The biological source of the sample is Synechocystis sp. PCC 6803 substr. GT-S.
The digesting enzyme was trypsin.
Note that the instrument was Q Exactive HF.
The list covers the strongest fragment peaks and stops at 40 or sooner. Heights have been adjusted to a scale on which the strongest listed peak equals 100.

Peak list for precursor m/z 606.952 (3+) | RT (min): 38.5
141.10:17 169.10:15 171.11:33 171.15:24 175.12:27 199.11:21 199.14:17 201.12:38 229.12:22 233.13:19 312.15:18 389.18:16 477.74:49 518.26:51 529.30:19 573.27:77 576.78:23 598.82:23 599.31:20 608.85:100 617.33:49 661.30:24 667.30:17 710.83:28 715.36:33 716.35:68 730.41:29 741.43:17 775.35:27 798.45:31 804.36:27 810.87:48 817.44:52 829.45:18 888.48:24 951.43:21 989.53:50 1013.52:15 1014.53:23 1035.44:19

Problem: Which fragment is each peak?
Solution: {"573.27": "y14+++", "810.87": "y13++", "171.11": "a2", "710.83": "y11++", "804.36": "y6", "775.35": "y12++", "175.12": "y1", "661.30": "y10++", "199.11": "b2", "951.43": "y7", "667.30": "y5"}

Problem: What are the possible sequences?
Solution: TPAEVNQQFHDDYVR (confident, 99%)